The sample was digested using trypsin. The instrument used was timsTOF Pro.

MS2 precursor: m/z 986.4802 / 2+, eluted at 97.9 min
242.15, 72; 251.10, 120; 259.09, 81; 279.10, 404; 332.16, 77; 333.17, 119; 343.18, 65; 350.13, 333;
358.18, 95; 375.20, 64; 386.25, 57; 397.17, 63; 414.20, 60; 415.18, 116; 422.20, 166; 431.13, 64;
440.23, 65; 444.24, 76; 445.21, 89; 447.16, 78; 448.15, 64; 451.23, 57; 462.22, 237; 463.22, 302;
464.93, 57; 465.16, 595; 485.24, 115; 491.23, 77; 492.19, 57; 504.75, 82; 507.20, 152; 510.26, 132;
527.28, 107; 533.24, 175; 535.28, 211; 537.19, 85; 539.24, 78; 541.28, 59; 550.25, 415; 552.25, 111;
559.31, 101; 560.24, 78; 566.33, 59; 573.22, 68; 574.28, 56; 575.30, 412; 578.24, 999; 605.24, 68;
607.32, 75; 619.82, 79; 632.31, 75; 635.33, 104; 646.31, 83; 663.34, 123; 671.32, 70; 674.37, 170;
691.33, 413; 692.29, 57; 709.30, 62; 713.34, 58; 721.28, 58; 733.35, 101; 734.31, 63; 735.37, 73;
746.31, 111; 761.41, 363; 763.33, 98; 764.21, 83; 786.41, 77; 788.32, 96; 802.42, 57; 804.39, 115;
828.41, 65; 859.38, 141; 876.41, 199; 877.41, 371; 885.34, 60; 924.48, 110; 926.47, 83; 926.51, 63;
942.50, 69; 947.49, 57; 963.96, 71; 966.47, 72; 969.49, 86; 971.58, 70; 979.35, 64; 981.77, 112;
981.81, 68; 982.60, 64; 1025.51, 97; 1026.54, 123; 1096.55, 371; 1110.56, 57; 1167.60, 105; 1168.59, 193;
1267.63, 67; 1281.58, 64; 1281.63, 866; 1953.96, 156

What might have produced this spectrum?
DYADLINAATYSVIEEGK
Probability correct: 99%

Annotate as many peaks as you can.
a2 251.10, int(EE) 259.09, b2 279.10, y3 333.17, b3 350.13, b4-H2O 447.16, y4 462.22, int(YADL) 463.22, b4 465.16, y9-NH3^2 504.75, a5 550.25, b5-H2O 560.24, y5 575.30, b5 578.24, y12-H2O^2 632.31, y6 674.37, b6 691.33, y7 761.41, b8-NH3 859.38, b8 876.41, y8 924.48, y9 1025.51, y10 1096.55, y11 1167.60, b12-NH3 1281.58, y12 1281.63

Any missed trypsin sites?
Missed cleavages: none.

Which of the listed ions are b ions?
b2, b3, b4, b5, b6 and b8.

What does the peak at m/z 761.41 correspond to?
m/z 761.41 is identified as y7, representing the last 7 residues (SVIEEGK), charge 1+.